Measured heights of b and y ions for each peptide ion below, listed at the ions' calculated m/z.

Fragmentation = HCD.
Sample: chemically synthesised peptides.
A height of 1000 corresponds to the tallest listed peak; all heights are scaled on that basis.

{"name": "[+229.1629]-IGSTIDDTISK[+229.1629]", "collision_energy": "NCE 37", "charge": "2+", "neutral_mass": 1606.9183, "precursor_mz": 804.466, "mz": [463.308, 931.493, 677.440, 343.254, 816.466, 376.276, 792.466, 588.355, 1265.679, 1032.541, 907.493, 487.308, 576.392, 400.276, 701.440, 1145.625, 1020.577, 1232.657, 1121.625, 1208.657], "rel_int": [1000, 930, 820, 740, 690, 610, 560, 470, 390, 380, 350, 330, 320, 310, 240, 190, 150, 110, 100, 90], "ann": ["y2", "b7", "y4", "b1", "b6", "y1", "y5", "b4", "y10", "b8", "y6", "b3", "y3", "b2", "b5", "b9", "y7", "b10", "y8", "y9"]}

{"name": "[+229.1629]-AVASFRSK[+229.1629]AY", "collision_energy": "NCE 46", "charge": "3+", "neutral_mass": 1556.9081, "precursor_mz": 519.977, "mz": [471.313, 400.276, 301.207, 558.345, 697.408, 182.081, 610.376, 705.413, 948.546, 579.827, 431.261], "rel_int": [1000, 869, 857, 810, 452, 298, 202, 202, 179, 119, 95], "ann": ["b3", "b2", "b1", "b4", "y4", "y1", "y3", "b5", "b7", "y8++", "b6++"]}

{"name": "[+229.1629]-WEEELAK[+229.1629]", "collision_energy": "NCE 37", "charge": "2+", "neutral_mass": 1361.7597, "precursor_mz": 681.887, "mz": [803.377, 376.276, 447.313, 545.292, 416.250, 916.461, 560.397, 674.335, 947.525, 818.482, 987.498, 689.440], "rel_int": [1000, 740, 710, 540, 520, 500, 490, 470, 440, 370, 320, 300], "ann": ["b4", "y1", "y2", "b2", "b1", "b5", "y3", "b3", "y6", "y5", "b6", "y4"]}

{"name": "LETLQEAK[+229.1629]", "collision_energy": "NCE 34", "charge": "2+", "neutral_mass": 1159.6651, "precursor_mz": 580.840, "mz": [576.355, 447.313, 704.414, 243.134, 376.276, 344.182, 817.498, 918.546, 352.711, 457.266, 585.324, 409.253, 459.777], "rel_int": [1000, 840, 760, 540, 490, 390, 150, 110, 70, 40, 20, 10, 10], "ann": ["y3", "y2", "y4", "b2", "y1", "b3", "y5", "y6", "y4++", "b4", "b5", "y5++", "y6++"]}

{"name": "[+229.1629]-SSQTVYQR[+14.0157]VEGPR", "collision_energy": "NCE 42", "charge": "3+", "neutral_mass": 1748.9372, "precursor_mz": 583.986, "mz": [633.341, 329.193, 532.293, 732.409, 175.119, 557.304, 711.383, 404.234, 458.236, 597.327, 317.202, 165.100, 739.894, 717.378, 895.472, 272.172, 509.775, 559.309, 788.420, 609.833, 364.214, 428.243, 673.862, 1023.531, 646.862, 1018.543, 279.156, 727.421], "rel_int": [1000, 900, 790, 500, 480, 350, 300, 280, 270, 210, 190, 160, 160, 130, 130, 90, 90, 90, 90, 80, 70, 60, 50, 50, 30, 30, 20, 20], "ann": ["b4", "y3", "b3", "b5", "y1", "y5", "b10++", "b2", "y4", "b8++", "b1", "y3++", "b11++", "y12++", "b6", "y2", "y8++", "y9++", "b12++", "y10++", "y6++", "y7++", "y11++", "b7", "b9++", "y8", "y5++", "y6"]}

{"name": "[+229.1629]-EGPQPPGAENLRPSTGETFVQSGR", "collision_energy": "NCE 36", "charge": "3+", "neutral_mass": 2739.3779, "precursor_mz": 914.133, "mz": [641.346, 1050.527, 1265.612, 1191.594, 359.213, 416.234, 738.398, 824.924, 1163.083, 175.119, 794.416, 1002.001, 1024.516, 1098.050, 1283.640, 973.992, 980.480, 1092.552, 1147.584, 513.287, 892.473, 1206.595, 1211.614], "rel_int": [1000, 750, 688, 562, 500, 312, 250, 250, 250, 188, 188, 188, 188, 188, 188, 125, 125, 125, 125, 62, 62, 62, 62], "ann": ["b4", "y20++", "y12", "y23++", "b1", "b2", "b5", "y15++", "y22++", "y1", "y7", "y19++", "b18++", "b19++", "b23++", "b17++", "y9", "b9", "b20++", "b3", "b7", "b10", "b21++"]}

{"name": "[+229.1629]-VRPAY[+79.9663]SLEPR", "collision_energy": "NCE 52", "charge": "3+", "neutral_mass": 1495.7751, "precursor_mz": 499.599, "mz": [272.172, 175.119, 329.239, 327.218, 448.733, 601.330, 485.340, 492.249, 243.174, 514.298, 401.214, 291.700, 915.397, 1012.450, 653.430, 896.459], "rel_int": [1000, 830, 250, 150, 90, 70, 60, 60, 50, 40, 30, 20, 20, 20, 10, 10], "ann": ["y2", "y1", "b1", "b4++", "b5++", "y5", "b2", "b6++", "b2++", "y4", "y3", "b3++", "y7", "y8", "b4", "b5"]}

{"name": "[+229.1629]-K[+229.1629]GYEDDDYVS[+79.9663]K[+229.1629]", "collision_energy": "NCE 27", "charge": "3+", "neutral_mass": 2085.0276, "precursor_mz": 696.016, "mz": [641.322, 583.808, 526.295, 722.853, 376.276, 772.388, 468.781, 805.406, 543.274, 404.260, 294.218, 920.433, 1035.460], "rel_int": [1000, 580, 520, 320, 280, 170, 140, 100, 80, 70, 40, 40, 40], "ann": ["b7++", "b6++", "b5++", "b8++", "y1", "b9++", "b4++", "y4", "y2", "b3++", "b1++", "y5", "y6"]}

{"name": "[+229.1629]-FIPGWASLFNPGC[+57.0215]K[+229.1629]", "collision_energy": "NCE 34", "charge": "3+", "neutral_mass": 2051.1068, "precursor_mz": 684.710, "mz": [690.381, 345.694, 490.323, 804.424, 593.328, 644.397, 376.276, 536.306, 988.545, 830.476, 951.492, 901.513, 1101.629, 402.715, 377.239, 1248.698, 1362.741], "rel_int": [1000, 640, 390, 270, 200, 200, 170, 150, 140, 120, 110, 90, 70, 60, 40, 30, 20], "ann": ["y4", "y4++", "b2", "y5", "y3", "b4", "y1", "y2", "b7", "b5", "y6", "b6", "b8", "y5++", "b1", "b9", "b10"]}

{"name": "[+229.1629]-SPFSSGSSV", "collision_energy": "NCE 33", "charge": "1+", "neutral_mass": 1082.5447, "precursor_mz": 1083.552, "mz": [317.202, 767.357, 561.323, 648.355, 735.387, 879.441, 792.409, 966.473, 523.236, 414.255, 436.204, 205.118, 670.304, 292.150], "rel_int": [1000, 500, 410, 400, 270, 260, 210, 180, 70, 30, 30, 20, 20, 10], "ann": ["b1", "y8", "b3", "b4", "b5", "b7", "b6", "b8", "y6", "b2", "y5", "y2", "y7", "y3"]}